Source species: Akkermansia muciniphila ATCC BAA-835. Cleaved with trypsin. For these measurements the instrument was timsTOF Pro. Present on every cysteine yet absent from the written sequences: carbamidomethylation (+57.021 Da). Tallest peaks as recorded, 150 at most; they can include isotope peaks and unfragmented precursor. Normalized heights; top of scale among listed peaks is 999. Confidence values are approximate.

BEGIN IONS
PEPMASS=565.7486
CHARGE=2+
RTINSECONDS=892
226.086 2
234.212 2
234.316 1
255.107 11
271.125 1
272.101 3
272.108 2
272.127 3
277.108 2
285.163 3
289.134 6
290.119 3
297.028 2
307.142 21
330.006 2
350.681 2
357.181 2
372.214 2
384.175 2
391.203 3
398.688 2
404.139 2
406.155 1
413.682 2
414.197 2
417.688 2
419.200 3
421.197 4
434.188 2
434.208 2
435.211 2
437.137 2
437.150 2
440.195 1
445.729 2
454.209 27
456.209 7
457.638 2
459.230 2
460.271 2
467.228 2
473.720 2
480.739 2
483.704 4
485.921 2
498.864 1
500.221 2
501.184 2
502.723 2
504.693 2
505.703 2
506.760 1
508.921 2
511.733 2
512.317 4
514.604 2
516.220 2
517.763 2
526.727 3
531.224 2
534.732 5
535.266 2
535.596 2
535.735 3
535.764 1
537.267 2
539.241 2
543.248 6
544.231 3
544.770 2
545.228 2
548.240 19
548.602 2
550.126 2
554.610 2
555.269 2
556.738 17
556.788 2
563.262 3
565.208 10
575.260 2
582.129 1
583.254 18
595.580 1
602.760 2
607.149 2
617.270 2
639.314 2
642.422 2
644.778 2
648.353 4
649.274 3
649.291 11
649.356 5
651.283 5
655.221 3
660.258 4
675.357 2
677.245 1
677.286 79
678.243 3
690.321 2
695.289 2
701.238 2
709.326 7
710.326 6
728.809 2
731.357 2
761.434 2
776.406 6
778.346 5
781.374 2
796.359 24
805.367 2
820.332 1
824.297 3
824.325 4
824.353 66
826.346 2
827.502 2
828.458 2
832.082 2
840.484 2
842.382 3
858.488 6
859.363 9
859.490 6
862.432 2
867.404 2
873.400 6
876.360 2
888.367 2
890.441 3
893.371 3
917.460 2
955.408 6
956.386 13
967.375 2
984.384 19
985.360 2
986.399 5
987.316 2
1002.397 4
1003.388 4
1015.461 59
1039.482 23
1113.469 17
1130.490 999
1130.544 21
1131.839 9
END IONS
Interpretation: DRFEEFCK
Assignment confidence: 99%
Also possible: none close
Modifications: only the fixed ones
Calculated mass: 1129.4862 Da
Precursor error: -3.2 ppm
Matched intensity: 78%
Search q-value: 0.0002
Protein match: Aminotransferase (Amuc_1589, B2ULM2)
Observed mass: 1129.483 Da
Cleavage: one end was not made by the enzyme
Residues the ladder does not order: none
What each peak is:
255.11	b(2)-NH3
289.13	y(2)-H2O
290.12	y(2)-NH3
307.14	y(2)
391.20	a(3)
419.20	b(3)
437.15	internal EFC
454.21	y(3)
548.24	b(4)
556.74	prec-H2O 2+
583.25	y(4)
649.29	a(5)
660.26	b(5)-NH3
677.29	b(5)
796.36	a(6)
824.35	b(6)
859.36	y(6)
956.39	a(7)
984.38	b(7)
1015.46	y(7)
1130.49	prec